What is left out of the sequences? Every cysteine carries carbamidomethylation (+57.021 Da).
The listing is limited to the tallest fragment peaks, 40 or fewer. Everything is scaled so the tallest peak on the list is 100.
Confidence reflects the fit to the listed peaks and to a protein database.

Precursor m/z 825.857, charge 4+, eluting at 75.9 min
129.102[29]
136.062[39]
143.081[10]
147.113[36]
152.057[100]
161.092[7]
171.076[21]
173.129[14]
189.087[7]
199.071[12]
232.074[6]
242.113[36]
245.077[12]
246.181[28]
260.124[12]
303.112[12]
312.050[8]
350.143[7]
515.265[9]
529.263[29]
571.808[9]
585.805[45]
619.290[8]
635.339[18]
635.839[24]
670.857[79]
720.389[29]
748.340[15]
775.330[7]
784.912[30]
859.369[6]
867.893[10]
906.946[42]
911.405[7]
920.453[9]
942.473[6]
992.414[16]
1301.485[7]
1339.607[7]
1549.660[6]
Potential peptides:
* GSGPVHISGQHLVAVEEDAES[Phospho]EDEEEEDVK - 0.90
Mods: phosphorylation on S21 | Chemical formula: C133H207N36O60P | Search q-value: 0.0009 | Protein: Nucleophosmin (NPM1, P06748) | Protein positions: 105-134 | Protein's organism: Homo sapiens | Specificity: one end was not made by the enzyme | Order taken from the database: G1-Q10, E17-D18, E20-E22, D23-E24, E26-D28
Peak identities: y1 (147.11), y2 (246.18), y5 (619.29), y6 (748.34), y8 (992.41), b10 (920.45), b11++ (529.26), b12++ (585.81), b13++ (635.34), b14++ (670.86), b15++ (720.39), b16++ (784.91), b18++ (906.95), b19++ (942.47), y1-H2O (129.10), y7-H2O (859.37), internal SGP (242.11), internal ED (245.08), b13++ iso1 (635.84)

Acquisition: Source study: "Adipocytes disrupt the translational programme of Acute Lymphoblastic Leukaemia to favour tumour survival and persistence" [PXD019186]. Sampled organism(s): Homo sapiens. Sample conditions: strain: Nalm-6; material: leukaemia cells isolated from co-culture; health: acute lymphoblastic leukaemia; medium: RPMI 1640 with 10% FBS; extract: phosphopeptides (TiO2 enrichment). The enzyme used for digestion was trypsin. Instrument | Q Exactive.